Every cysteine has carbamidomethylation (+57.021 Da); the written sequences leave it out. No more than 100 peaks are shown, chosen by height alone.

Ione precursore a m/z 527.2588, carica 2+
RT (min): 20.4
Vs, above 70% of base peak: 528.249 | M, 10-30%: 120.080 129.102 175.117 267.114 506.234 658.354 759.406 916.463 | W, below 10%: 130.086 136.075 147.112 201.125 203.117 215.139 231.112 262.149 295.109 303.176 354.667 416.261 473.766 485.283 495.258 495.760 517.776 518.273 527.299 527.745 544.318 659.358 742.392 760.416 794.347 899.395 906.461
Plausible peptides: {"M[Oxidation]FTNQLQR": 0.99}
Theoretical neutral mass: 1052.5073 Da
Error: -4.0 ppm
Bonds covered: 7 of 7
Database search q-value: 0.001
Protein: Protein argonaute-1 (alg-1, G5EES3)
Residues: 633-640
Neutral mass: 1052.503 Da
Fragment annotation: 175.12 [y1] | 303.18 [y2] | 416.26 [y3] | 544.32 [y4] | 658.35 [y5] | 759.41 [y6] | 906.46 [y7] | 295.11 [b2] | 742.39 [y6-NH3] | 231.11 [b2-CH4SO] | 267.11 [a2] | 495.26 [precursor-CH4SO++] | 120.08 [imm. F] | 495.76 [precursor-CH4SO++ isotope] | 659.36 [y5 isotope] | 760.42 [y6 isotope]

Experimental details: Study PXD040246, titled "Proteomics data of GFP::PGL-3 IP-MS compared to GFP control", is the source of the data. Sample origin: Caenorhabditis elegans. Sample details: material: embryos; treatment: heat stress (26 °C); extract: GFP-Trap immunoprecipitation. Protease: trypsin. Spectra were recorded on Orbitrap Exploris 480 using HCD fragmentation.